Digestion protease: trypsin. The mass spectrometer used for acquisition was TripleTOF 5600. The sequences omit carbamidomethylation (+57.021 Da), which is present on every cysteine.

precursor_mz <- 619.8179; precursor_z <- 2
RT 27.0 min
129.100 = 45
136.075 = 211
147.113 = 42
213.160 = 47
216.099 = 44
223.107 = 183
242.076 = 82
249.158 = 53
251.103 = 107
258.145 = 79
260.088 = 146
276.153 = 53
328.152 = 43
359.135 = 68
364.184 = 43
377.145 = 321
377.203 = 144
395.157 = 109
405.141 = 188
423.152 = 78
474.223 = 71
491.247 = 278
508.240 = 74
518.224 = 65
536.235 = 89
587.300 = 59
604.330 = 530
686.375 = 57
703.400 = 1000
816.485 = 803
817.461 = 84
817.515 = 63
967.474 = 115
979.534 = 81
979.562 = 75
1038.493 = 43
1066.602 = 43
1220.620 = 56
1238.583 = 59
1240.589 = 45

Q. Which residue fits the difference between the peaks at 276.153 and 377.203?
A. The spacing of 101.050 matches threonine (T), whose residue mass is 101.048.

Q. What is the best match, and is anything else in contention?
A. GDSYIVLNTEK [99%]

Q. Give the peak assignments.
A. 147.113 is y(1) +K, 276.153 is y(2) +E, 377.203 is y(3) +T, 491.247 is y(4) +N, 604.330 is y(5) +L, 703.400 is y(6) +V, 816.485 is y(7) +I, 260.088 is b(3) +GDS, 423.152 is b(4) +Y, 536.235 is b(5) +I, 258.145 is y(2)-18, 474.223 is y(4)-17, 587.300 is y(5)-17, 686.375 is y(6)-17, 242.076 is b(3)-18, 405.141 is b(4)-18, 518.224 is b(5)-18, 395.157 is a(4), 508.240 is a(5), 213.160 is internal IV, 216.099 is internal NT, 223.107 is internal SY-28, 251.103 is internal SY, 364.184 is internal SYI, 136.075 is immonium Y

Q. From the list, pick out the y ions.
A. y1, y2, y3, y4, y5, y6 and y7.

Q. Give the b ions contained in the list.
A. b3, b4 and b5.

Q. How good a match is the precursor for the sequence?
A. The expected m/z is 619.8168, making the error +1.8 ppm.

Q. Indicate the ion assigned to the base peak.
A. The peak at m/z 703.400 is y(6): the last 6 residues (VLNTEK), charge 1+.